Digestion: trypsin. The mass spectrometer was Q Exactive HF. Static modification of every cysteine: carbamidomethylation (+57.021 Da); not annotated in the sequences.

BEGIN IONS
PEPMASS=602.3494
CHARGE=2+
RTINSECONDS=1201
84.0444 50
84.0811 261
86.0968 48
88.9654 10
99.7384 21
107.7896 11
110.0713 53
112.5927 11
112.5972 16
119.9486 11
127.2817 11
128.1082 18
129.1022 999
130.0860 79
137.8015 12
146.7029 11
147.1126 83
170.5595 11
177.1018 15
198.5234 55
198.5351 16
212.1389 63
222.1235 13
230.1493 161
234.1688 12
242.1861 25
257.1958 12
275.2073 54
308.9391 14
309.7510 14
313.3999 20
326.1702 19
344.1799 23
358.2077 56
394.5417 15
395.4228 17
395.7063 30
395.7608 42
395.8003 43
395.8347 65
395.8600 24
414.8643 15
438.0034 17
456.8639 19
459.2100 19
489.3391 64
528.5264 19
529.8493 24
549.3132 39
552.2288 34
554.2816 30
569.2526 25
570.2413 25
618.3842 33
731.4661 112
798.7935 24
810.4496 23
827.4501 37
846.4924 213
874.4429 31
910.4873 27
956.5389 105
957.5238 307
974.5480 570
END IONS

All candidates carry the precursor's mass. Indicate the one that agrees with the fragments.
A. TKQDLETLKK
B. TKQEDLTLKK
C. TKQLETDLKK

Selected: A, TKQDLETLKK.

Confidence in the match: high
What each peak is: 84.0444 imm(E-H2O), 84.0811 imm(K-NH3), 86.0968 imm(L/I), 129.1022 y(1)-H2O, 130.0860 y(1)-NH3, 147.1126 y(1), 212.1389 b(2)-H2O, 230.1493 b(2), 242.1861 int(LK), 257.1958 y(2)-H2O, 275.2073 y(2), 326.1702 int(LET-H2O), 344.1799 int(LET), 358.2077 b(3), 459.2100 int(DLET), 489.3391 y(4), 618.3842 y(5), 731.4661 y(6), 846.4924 y(7), 956.5389 y(8)-H2O, 957.5238 y(8)-NH3, 974.5480 y(8)